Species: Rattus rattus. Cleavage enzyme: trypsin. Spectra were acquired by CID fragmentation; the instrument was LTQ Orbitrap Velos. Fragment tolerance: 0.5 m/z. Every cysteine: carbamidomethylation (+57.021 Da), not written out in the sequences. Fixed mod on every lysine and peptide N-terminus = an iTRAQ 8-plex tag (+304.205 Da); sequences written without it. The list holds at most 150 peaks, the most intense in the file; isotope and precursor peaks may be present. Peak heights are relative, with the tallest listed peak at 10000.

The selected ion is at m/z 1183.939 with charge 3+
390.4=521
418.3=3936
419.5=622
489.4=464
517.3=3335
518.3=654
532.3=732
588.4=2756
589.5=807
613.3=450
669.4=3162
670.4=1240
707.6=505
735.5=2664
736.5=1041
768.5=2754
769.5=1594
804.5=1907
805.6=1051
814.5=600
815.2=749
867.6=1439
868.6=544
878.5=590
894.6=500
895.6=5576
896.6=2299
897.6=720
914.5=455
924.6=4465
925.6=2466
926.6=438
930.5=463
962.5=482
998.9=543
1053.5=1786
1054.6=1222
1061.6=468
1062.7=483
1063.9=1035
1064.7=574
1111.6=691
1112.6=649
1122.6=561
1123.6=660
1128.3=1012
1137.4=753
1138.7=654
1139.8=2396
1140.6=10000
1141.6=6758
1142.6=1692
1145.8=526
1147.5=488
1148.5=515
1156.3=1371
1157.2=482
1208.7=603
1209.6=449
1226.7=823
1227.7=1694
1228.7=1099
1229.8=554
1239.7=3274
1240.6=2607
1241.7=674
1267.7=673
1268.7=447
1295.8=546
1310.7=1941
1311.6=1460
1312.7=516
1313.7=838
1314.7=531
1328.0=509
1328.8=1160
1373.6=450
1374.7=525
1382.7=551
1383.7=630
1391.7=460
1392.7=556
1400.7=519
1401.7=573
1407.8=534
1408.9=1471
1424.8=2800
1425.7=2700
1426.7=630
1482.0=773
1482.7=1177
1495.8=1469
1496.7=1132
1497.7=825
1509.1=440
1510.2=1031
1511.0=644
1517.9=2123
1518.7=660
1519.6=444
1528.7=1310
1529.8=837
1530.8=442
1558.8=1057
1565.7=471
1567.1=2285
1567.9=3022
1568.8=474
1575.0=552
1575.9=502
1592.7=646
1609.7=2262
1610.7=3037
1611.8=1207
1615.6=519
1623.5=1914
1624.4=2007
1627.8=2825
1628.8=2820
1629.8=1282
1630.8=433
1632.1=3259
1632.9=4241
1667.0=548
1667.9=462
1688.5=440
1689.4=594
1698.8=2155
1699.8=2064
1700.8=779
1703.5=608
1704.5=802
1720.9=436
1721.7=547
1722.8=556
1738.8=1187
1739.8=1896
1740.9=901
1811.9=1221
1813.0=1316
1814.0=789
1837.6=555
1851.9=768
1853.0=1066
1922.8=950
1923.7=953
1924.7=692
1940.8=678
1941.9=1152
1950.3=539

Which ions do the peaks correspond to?
390.4 a(1), 418.3 b(1), 419.5 b(1) 13C, 489.4 a(2), 517.3 b(2), 518.3 b(2) 13C, 532.3 y(4), 588.4 b(3), 589.5 b(3) 13C, 669.4 y(5), 670.4 y(5) 13C, 735.5 b(4), 736.5 b(4) 13C, 768.5 y(6), 769.5 y(6) 13C, 867.6 y(7) or a(5), 895.6 b(5), 896.6 b(5) 13C, 924.6 y(8), 925.6 y(8) 13C, 1053.5 y(9), 1054.6 y(9) 13C, 1063.9 b(17)^2+, 1123.6 y(10)-17, 1139.8 b(7), 1140.6 y(10), 1141.6 y(10) 13C, 1156.3 b(19)^2+, 1208.7 b(8)-18, 1209.6 b(8)-18 13C, 1226.7 b(8), 1239.7 y(11), 1240.6 y(11) 13C, 1295.8 b(9)-18, 1310.7 y(12), 1311.6 y(12) 13C, 1313.7 b(9) or b(22)^2+, 1391.7 b(24)^2+, 1400.7 b(10), 1424.8 y(13), 1425.7 y(13) 13C, 1495.8 y(14), 1496.7 y(14) 13C, 1510.2 b(26)^2+, 1528.7 b(11), 1529.8 b(11) 13C, 1567.1 y(29)^2+, 1627.8 b(12), 1628.8 b(12) 13C, 1632.1 b(28)^2+, 1688.5 b(29)^2+, 1698.8 b(13), 1699.8 b(13) 13C, 1720.9 y(16)-18, 1738.8 y(16), 1811.9 b(14), 1813.0 b(14) 13C, 1851.9 y(17), 1853.0 y(17) 13C

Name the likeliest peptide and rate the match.
LVAFCPFSSSQVALENANAVSEGVVHEDLR 99%